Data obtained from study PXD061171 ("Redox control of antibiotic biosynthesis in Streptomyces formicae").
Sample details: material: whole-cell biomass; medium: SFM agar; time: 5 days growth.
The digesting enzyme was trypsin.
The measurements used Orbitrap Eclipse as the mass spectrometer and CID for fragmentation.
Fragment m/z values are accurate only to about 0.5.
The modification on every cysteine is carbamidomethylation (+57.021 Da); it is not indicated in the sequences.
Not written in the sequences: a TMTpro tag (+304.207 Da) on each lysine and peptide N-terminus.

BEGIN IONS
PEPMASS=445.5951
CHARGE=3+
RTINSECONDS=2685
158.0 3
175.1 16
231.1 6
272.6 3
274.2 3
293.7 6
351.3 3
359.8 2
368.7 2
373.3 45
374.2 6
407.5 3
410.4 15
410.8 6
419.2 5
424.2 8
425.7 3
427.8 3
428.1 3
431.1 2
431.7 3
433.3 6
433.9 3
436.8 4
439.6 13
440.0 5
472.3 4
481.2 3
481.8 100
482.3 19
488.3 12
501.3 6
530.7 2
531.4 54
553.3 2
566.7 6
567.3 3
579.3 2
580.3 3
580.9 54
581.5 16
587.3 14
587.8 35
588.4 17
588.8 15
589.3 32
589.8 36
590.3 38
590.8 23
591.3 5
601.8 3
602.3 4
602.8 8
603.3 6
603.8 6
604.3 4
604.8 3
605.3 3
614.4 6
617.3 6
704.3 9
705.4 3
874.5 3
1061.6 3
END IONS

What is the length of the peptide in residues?
9 residues in total.

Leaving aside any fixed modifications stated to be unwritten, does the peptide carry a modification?
No, there is none to report.

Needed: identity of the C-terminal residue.
R, that is, arginine.

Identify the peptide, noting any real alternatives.
RGISEDVVR (99%)

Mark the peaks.
175.1 = y1 | 274.2 = y2 | 373.3 = y3 | 374.2 = y3 iso1 | 433.3 = a1 | 439.6 = precursor-H2O+++ | 481.8 = b6++ | 488.3 = y4 | 501.3 = b2-NH3 | 531.4 = b7++ | 580.9 = b8++ | 614.4 = b3-NH3 | 617.3 = y5 | 704.3 = y6 | 705.4 = y6 iso1 | 874.5 = y8 | 1061.6 = b7

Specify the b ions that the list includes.
b6, b7 and b8.

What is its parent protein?
Iron-sulfur cluster assembly protein SufB (KY5_1846c, A0A291Q605), residues 35 to 43.

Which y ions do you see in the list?
y1, y2, y3, y4, y5, y6 and y8.